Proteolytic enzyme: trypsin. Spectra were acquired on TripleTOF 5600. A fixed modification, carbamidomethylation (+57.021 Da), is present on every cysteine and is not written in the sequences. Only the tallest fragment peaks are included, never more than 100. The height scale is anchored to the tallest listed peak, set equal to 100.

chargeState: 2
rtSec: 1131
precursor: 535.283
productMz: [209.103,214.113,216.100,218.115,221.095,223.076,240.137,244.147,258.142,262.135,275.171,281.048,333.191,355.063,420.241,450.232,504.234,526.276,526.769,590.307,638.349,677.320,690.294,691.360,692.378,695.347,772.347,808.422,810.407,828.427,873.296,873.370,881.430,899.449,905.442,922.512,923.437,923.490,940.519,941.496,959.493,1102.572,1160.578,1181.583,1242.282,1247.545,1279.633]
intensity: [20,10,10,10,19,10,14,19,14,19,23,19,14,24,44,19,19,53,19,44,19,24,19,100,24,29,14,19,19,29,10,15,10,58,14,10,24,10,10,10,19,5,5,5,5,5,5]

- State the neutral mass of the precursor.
  Neutral mass: 1068.551 Da; formula: (m/z − 1.00728) × 2.

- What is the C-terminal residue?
  K, lysine.

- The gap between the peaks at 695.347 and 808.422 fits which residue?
  Peak-to-peak difference 113.075; matches leucine or isoleucine (L/I), residue mass 113.084.

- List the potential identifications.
    GLAHTGGTLDK (99%)

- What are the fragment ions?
  209.10 = internal AH, 258.14 = y(5)-H2O²⁺, 262.14 = y(2), 450.23 = y(9)²⁺, 526.28 = parent-H2O²⁺, 526.77 = parent-NH3²⁺, 590.31 = y(6), 677.32 = b(8)-H2O, 691.36 = y(7), 695.35 = b(8), 808.42 = b(9), 810.41 = y(8)-H2O, 828.43 = y(8), 881.43 = y(9)-H2O, 899.45 = y(9), 905.44 = b(10)-H2O, 923.44 = b(10)

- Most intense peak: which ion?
  mz=691.360; ion=y(7); description=the last 7 residues (TGGTLDK), charge 1+

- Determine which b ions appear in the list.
  b8, b9 and b10.

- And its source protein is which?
  Glycosyl transferase family 3 domain-containing protein (tymp, A0A8C7VTI3), residues 103 to 113; it is shared, with other genes numbering 1.

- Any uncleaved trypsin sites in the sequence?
  No missed cleavages.